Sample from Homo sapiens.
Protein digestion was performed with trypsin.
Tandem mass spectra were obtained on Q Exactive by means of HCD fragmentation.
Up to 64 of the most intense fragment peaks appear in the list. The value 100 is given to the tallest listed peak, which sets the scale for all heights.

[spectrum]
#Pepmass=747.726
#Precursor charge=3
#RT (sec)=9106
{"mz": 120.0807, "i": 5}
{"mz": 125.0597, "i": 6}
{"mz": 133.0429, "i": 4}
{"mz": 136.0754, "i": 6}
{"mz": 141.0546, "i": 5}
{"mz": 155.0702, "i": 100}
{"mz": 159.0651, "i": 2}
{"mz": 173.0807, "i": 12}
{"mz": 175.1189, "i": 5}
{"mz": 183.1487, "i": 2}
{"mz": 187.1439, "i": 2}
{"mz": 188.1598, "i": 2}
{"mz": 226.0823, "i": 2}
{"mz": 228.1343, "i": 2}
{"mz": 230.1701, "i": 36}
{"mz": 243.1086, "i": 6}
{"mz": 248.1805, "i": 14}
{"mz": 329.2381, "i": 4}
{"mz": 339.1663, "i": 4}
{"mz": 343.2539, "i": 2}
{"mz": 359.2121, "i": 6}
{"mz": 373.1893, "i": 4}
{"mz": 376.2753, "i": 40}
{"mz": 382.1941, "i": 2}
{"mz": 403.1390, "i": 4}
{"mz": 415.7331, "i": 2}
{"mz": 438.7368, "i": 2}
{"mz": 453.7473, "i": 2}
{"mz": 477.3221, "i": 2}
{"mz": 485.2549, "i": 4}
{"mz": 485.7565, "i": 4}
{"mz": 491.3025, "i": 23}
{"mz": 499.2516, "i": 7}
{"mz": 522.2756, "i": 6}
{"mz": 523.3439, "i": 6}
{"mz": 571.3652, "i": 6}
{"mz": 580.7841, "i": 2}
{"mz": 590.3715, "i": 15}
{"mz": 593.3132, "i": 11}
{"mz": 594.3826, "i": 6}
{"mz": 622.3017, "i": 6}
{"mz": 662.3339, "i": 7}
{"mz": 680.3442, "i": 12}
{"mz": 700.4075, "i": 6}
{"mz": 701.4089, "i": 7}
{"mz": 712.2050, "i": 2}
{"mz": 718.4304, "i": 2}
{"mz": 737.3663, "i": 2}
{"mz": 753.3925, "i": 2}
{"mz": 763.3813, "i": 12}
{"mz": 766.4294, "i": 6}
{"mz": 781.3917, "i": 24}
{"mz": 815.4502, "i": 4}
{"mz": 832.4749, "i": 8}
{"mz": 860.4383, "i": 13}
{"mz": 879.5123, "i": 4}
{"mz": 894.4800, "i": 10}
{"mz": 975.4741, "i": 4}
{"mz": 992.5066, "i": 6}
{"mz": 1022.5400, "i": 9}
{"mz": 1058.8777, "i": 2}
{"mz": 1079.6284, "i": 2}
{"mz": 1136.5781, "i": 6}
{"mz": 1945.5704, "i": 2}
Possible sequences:
- [TMT6plex]-EYASTLQNLC[Carbamidomethyl]NQVDK[TMT6plex] | 0.99
PTMs: a TMT 6/10/11-plex tag on the N-terminus, carbamidomethylation on C10 and a TMT 6/10/11-plex tag on K15; Formula: C90[13C]8H159N23[15N]2O32S; Backbone bonds with an ion: 14 of 14; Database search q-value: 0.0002; Protein: Tyrosine-protein kinase Fer (FER, P16591); Location: 41-55; Organism: Homo sapiens
Marked peaks:
y1+: 376.2753
intact tag: 230.1701
b5+: 781.3917
y2+: 491.3025
y3+: 590.3715
b4+: 680.3442
b5-H2O+: 763.3813
b3+: 593.3132
b6+: 894.4800
b7+: 1022.5400
y5+: 832.4749
b4-H2O+: 662.3339
y4-NH3+: 701.4089
b1+: 359.2121
imm Y: 136.0754
b2+: 522.2756
b8+: 1136.5781
int. QN: 243.1086
y6+: 992.5066
y5-NH3+: 815.4502
imm C(cam): 133.0429
int. C[Carbamidomethyl]NQ: 403.1390
y6-NH3+: 975.4741
a5+: 753.3925
y4+: 718.4304
int. NL: 228.1343